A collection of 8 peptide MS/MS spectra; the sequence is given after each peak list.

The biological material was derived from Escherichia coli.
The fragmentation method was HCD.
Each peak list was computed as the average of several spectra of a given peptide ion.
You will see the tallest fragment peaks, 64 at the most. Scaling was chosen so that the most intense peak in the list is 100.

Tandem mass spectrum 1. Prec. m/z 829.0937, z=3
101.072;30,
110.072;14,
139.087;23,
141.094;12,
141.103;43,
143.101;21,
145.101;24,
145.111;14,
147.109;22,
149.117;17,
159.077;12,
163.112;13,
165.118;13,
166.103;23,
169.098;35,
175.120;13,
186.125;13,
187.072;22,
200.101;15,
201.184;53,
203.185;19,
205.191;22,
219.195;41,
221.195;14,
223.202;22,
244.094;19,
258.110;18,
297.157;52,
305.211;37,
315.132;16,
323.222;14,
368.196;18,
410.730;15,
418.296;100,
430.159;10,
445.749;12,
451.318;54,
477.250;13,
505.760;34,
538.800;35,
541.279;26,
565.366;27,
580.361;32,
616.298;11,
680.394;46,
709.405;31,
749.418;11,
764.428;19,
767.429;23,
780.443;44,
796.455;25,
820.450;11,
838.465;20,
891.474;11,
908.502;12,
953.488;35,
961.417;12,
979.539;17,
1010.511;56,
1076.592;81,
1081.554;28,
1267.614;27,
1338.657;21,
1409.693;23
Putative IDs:
- [iTRAQ8plex]-IFDSADGAADAAPAQAEEK[iTRAQ8plex] (almost certain, 99%)
Annotation: 101.072 (Q immonium), 141.103 (internal AP-CO), 159.077 (internal SA), 169.098 (internal AP), 187.072 (internal AD), 200.101 (internal AQ), 244.094 (internal ADG), 258.110 (internal AAD), 297.157 (internal PAQ), 305.211 (whole tag), 315.132 (internal ADGA), 368.196 (internal APAQ), 418.296 (b1), 445.749 (y5-H2O++), 451.318 (y1), 538.800 (y7++), 565.366 (b2), 580.361 (y2), 680.394 (b3), 709.405 (y3), 749.418 (b4-H2O), 767.429 (b4), 780.443 (y4), 820.450 (b5-H2O), 838.465 (b5), 891.474 (y5-NH3), 908.502 (y5), 953.488 (b6), 979.539 (y6), 1010.511 (b7), 1076.592 (y7), 1081.554 (b8), 1267.614 (b10), 1338.657 (b11), 1409.693 (b12)

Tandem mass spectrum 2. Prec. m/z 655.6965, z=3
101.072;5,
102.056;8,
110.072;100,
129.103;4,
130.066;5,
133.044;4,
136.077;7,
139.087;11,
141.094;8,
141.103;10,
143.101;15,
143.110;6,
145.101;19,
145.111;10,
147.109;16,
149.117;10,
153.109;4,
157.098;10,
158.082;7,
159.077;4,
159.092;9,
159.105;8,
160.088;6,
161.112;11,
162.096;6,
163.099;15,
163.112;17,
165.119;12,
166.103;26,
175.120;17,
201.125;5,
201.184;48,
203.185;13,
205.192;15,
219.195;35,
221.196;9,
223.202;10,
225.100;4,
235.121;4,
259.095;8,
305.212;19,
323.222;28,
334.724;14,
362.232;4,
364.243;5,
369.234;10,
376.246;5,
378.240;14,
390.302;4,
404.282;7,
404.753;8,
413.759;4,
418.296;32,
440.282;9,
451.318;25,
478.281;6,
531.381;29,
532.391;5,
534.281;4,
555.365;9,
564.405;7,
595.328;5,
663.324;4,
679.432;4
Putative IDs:
- [iTRAQ8plex]-ILHSAETDDDLK[iTRAQ8plex] (almost certain, 99%)
Annotation: 102.056 (E immonium), 110.072 (H immonium), 305.212 (whole tag), 334.724 (b3++), 369.234 (b4-H2O++), 378.240 (b4++), 390.302 (a1), 404.753 (b5-H2O++), 413.759 (b5++), 418.296 (b1), 451.318 (y1), 478.281 (b6++), 531.381 (b2), 532.391 (b2 M+1), 564.405 (y2), 679.432 (y3)

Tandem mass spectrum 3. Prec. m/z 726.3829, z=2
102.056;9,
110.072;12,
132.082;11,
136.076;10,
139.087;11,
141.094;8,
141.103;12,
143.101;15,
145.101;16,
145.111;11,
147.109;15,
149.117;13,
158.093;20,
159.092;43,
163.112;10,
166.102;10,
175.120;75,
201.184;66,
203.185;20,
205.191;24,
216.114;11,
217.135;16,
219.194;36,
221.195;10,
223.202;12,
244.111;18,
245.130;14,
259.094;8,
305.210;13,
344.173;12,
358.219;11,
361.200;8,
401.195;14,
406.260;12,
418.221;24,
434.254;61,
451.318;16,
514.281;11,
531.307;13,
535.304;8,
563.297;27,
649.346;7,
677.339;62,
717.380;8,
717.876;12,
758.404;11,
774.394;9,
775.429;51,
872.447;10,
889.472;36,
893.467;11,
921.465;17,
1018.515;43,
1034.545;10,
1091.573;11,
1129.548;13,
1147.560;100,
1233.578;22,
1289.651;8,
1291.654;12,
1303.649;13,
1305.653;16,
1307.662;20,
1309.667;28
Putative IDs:
- [iTRAQ8plex]-EENPFLGWR (almost certain, 99%)
Annotation: 102.056 (E immonium), 158.093 (y1-NH3), 159.092 (W immonium), 175.120 (y1), 216.114 (internal GW-CO), 217.135 (internal PF-CO), 244.111 (internal GW), 245.130 (internal PF), 305.210 (whole tag), 344.173 (y2-NH3), 358.219 (internal PFL), 361.200 (y2), 401.195 (y3-NH3), 406.260 (a1), 418.221 (y3), 434.254 (b1), 514.281 (y4-NH3), 531.307 (y4), 535.304 (a2), 563.297 (b2), 649.346 (a3), 677.339 (b3), 717.380 (parent-H2O++), 717.876 (parent-NH3++), 758.404 (y6-NH3), 774.394 (b4), 775.429 (y6), 872.447 (y7-NH3), 889.472 (y7), 893.467 (a5), 921.465 (b5), 1018.515 (y8), 1034.545 (b6), 1091.573 (b7)

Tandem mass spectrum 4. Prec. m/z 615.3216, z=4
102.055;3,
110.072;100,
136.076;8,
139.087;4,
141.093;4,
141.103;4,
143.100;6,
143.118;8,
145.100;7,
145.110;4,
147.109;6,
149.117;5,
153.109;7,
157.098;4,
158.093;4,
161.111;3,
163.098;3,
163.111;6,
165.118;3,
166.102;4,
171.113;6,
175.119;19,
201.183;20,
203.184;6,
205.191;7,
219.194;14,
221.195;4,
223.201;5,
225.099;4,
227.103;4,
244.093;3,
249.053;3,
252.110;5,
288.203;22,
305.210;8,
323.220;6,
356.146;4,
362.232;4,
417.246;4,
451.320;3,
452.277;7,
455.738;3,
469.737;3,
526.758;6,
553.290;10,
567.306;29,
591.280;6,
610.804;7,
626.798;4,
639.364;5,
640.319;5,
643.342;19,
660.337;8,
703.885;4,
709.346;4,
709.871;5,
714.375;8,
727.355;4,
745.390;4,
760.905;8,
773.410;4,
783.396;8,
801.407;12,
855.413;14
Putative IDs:
- [iTRAQ8plex]-FDFSHNEAMK[iTRAQ8plex]PEEIR (almost certain, 99%)
Annotation: 102.055 (E immonium), 110.072 (H immonium), 158.093 (y1-NH3), 175.119 (y1), 225.099 (internal SH), 227.103 (internal PE), 244.093 (internal NE), 252.110 (internal HN), 288.203 (y2), 305.210 (whole tag), 356.146 (internal PEE), 417.246 (y3), 452.277 (b1), 469.737 (b5++), 526.758 (b6++), 553.290 (y11+++), 567.306 (b2), 591.280 (b7++), 626.798 (b8++), 639.364 (y8++), 643.342 (y5), 703.885 (y9++), 714.375 (b3), 760.905 (y10++), 773.410 (a4), 783.396 (b4-H2O), 801.407 (b4)

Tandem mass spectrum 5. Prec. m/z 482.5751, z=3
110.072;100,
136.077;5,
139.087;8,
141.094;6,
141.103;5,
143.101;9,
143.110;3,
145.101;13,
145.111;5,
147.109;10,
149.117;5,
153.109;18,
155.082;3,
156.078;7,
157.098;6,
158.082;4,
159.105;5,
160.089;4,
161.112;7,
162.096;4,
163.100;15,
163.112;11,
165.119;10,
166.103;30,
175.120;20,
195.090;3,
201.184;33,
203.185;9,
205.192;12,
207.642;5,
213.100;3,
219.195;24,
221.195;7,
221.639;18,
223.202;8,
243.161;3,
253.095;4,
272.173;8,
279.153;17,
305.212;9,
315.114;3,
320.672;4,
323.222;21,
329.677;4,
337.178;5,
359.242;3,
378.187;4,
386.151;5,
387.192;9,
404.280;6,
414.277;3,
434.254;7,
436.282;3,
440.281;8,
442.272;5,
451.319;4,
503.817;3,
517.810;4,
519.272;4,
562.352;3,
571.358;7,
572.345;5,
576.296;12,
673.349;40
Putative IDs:
- [iTRAQ8plex]-HDTDPGC[Carbamidomethyl]AIR (almost certain, 99%)
Annotation: 110.072 (H immonium), 175.120 (y1), 221.639 (b1++), 279.153 (b2++), 305.212 (whole tag), 315.114 (internal PGC[Carbamidomethyl]), 320.672 (b3-H2O++), 329.677 (b3++), 337.178 (y6++), 359.242 (y3), 378.187 (b4-H2O++), 386.151 (internal PGC[Carbamidomethyl]A), 387.192 (b4++), 414.277 (a1), 442.272 (b1), 519.272 (y4), 576.296 (y5), 673.349 (y6)

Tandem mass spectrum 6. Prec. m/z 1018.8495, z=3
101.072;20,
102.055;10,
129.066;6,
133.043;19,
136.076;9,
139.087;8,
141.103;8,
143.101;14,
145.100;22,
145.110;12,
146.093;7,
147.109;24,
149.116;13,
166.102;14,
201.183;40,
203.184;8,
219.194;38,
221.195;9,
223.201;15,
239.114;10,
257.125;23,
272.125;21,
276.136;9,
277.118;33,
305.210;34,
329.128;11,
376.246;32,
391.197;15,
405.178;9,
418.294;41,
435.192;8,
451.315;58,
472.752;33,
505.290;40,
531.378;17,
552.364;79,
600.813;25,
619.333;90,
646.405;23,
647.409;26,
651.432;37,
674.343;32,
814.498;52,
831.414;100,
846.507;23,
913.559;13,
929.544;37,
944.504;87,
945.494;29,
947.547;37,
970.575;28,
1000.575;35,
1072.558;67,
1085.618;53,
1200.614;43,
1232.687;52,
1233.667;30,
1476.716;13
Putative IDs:
- [iTRAQ8plex]-AENPDIQQFEC[Carbamidomethyl]SVFN[Deamidated]GVYVTK[iTRAQ8plex] (almost certain, 99%)
Annotation: 101.072 (Q immonium), 102.055 (E immonium), 133.043 (C(cam) immonium), 136.076 (Y immonium), 257.125 (internal QQ), 272.125 (internal N[Deamidated]GV), 276.136 (internal QF), 277.118 (internal FE), 305.210 (whole tag), 376.246 (b1), 405.178 (internal QFE), 435.192 (internal N[Deamidated]GVY), 451.315 (y1), 505.290 (b2), 552.364 (y2), 619.333 (b3), 651.432 (y3), 814.498 (y4), 831.414 (b5), 913.559 (y5), 944.504 (b6), 945.494 (b6 M+1), 970.575 (y6), 1072.558 (b7), 1085.618 (y7), 1200.614 (b8), 1232.687 (y8), 1476.716 (b10)

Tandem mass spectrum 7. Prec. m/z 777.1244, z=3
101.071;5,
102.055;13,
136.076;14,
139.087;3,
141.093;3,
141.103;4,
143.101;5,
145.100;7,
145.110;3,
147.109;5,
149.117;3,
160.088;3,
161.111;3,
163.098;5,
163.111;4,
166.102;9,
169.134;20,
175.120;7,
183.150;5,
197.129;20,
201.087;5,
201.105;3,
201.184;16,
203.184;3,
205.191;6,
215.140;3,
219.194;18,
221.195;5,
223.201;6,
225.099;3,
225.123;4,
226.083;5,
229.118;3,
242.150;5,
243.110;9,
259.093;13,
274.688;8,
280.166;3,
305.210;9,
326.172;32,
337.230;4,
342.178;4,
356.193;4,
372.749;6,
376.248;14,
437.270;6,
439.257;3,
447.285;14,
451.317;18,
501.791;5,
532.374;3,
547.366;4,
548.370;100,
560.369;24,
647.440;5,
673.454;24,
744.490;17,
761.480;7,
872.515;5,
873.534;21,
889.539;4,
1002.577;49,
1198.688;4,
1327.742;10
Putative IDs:
- [iTRAQ8plex]-AALLAEEPVEIQNVPK[iTRAQ8plex] (almost certain, 99%)
Annotation: 101.071 (Q immonium), 102.055 (E immonium), 169.134 (internal PV-CO), 197.129 (internal PV), 201.087 (internal AE), 229.118 (internal VE), 242.150 (internal IQ), 243.110 (internal QN), 259.093 (internal EE), 274.688 (y2++), 305.210 (whole tag), 326.172 (internal EPV), 342.178 (internal QNV), 356.193 (internal IQN), 376.248 (b1), 439.257 (internal PVEI), 447.285 (b2), 451.317 (y1), 532.374 (a3), 548.370 (y2), 560.369 (b3), 647.440 (y3), 673.454 (b4), 744.490 (b5), 761.480 (y4), 872.515 (y5-NH3), 873.534 (b6), 889.539 (y5), 1002.577 (b7), 1198.688 (b9), 1327.742 (b10)

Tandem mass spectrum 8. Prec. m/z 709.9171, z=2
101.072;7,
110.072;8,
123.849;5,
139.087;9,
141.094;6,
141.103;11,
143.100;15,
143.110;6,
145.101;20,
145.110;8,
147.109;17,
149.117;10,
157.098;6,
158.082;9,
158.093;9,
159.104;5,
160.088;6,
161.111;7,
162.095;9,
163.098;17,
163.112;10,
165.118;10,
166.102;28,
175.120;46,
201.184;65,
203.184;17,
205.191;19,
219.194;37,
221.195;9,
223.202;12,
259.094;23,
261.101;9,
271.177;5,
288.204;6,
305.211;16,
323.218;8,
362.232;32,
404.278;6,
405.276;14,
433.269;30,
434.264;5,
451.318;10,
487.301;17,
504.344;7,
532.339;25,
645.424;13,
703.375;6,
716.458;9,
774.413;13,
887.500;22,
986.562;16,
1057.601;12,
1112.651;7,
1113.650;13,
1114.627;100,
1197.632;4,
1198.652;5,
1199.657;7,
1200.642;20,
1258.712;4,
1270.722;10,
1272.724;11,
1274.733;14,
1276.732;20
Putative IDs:
- [iTRAQ8plex]-GAVLASEQALR (almost certain, 99%)
Annotation: 101.072 (Q immonium), 158.093 (y1-NH3), 175.120 (y1), 271.177 (y2-NH3), 288.204 (y2), 305.211 (whole tag), 362.232 (b1), 405.276 (a2), 433.269 (b2), 487.301 (y4), 504.344 (a3), 532.339 (b3), 645.424 (b4), 703.375 (y6), 716.458 (b5), 774.413 (y7), 887.500 (y8), 986.562 (y9), 1057.601 (y10)